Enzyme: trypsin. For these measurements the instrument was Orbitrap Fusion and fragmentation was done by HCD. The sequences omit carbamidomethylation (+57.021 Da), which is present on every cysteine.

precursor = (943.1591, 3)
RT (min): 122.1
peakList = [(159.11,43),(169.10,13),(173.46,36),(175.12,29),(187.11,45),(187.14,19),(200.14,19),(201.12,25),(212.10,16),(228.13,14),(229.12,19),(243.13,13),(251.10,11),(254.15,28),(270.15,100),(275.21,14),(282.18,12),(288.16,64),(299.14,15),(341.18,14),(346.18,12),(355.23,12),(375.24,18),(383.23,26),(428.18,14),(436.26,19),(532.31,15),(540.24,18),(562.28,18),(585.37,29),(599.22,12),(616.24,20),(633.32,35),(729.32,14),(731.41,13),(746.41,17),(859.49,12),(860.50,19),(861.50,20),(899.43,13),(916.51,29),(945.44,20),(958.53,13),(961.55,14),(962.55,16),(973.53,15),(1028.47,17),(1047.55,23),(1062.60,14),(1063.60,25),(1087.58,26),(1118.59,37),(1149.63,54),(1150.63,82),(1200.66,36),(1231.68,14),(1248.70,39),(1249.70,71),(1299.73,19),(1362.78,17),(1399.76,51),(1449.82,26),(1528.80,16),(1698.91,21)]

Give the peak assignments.
275.21 (y(2) +KK) | 562.28 (y(5) +GDD) | 633.32 (y(6) +A) | 746.41 (y(7) +I) | 859.49 (y(8) +L) | 916.51 (y(9) +G) | 1047.55 (y(10) +M) | 1118.59 (y(11) +A) | 1231.68 (y(12) +I) | 1399.76 (y(14) +PA) | 1528.80 (y(15) +E) | 1698.91 (y(17) +GI) | 187.11 (b(2) +SV) | 288.16 (b(3) +T) | 169.10 (b(2)-H2O) | 270.15 (b(3)-H2O) | 383.23 (b(4)-H2O) | 159.11 (a(2)) | 282.18 (int. PAI) | 299.14 (int. PNS) | 355.23 (int. GLIA) | 428.18 (int. PNSE) | 616.24 (int. PNSEGM)

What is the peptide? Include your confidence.
SVTIPNSEGMIGIEPAIAMGLIAGDDKK
Assignment confidence: secure, 99%
Likely interfering peptide: NLDNEVLENIVEQSIR (2+), giving 175.12 (y(1)) | 228.13 (b(2)) | 375.24 (y(3)) | 731.41 (y(6)) | 958.53 (y(8)) | 1087.58 (y(9)) | 1200.66 (y(10)) | 1299.73 (y(11))